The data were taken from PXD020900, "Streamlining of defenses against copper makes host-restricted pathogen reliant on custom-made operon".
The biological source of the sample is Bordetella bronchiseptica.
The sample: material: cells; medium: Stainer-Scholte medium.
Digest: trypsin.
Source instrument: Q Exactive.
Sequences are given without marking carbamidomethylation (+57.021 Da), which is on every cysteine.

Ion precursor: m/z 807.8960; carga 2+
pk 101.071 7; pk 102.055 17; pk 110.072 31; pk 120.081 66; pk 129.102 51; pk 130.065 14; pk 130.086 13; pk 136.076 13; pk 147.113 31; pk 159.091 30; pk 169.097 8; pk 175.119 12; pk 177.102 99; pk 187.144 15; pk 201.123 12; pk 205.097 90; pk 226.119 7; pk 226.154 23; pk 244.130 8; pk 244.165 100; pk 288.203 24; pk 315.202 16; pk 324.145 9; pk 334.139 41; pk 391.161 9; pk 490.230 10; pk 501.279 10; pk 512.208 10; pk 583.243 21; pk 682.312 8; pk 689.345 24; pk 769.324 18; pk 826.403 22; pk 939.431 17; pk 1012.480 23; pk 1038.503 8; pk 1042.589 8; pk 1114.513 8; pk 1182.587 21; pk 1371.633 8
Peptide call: GFEVGIWHGMWAPK (99%)
Modifications: none
Chemical formula: C78H107N19O17S
Calculated monoisotopic mass: 1613.7813 Da
Intensity explained: 79%
Bond coverage: 11 of 13
Protein: Tripartite tricarboxylate transporter family receptor (L490_3794, A0ABR4RB56)
Residues: 245-258
Organism: Bordetella bronchiseptica
Measured neutral mass: 1613.777 Da
Fragment assignments: 102.055 Imm-E | 110.072 Imm-H | 120.081 Imm-F | 129.102 y1-H2O | 130.086 y1-NH3 | 147.113 y1 | 159.091 Imm-W | 169.097 int(AP) | 177.102 a2 | 205.097 b2 | 226.154 y2-H2O | 244.165 y2 | 315.202 y3 | 324.145 int(WH) | 334.139 b3 | 490.230 b5 | 501.279 y4 | 512.208 int(WHGM) | 689.345 y6 | 826.403 y7 | 1012.480 y8 | 1114.513 b10 | 1182.587 y10 | 1371.633 b12